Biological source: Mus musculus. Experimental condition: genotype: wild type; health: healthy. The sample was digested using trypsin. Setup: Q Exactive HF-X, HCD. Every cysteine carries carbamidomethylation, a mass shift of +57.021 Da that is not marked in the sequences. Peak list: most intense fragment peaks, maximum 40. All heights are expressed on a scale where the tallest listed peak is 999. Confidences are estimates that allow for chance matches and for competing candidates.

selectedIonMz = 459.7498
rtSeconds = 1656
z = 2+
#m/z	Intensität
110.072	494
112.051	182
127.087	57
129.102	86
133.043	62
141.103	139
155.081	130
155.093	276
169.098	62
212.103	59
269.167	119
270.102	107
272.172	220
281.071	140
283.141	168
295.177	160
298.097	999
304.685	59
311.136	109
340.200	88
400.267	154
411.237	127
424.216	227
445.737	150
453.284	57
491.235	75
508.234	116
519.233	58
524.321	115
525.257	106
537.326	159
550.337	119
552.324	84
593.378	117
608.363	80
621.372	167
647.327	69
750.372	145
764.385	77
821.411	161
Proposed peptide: YFAKHPR
Conf.: highly likely
Alternative assignments: YFAHKPR (less likely)
Two adjacent residues could be the other way round.
Mods: none; Formula: C44H63N13O9; Monoisotopic mass: 917.4872 Da; Error: -2.3 ppm; Backbone bonds with an ion: 3 of 6; Measured neutral mass: 917.485 Da; Order taken from the database: Y1-F2, K4-H5, P6-R7
Annotated peaks, taking the likeliest candidate: 110.072 is Imm-H, 272.172 is y(2), 537.326 is y(4), 269.167 is y(4)++, 311.136 is b(2), 608.363 is y(5), 647.327 is b(5), 304.685 is y(5)++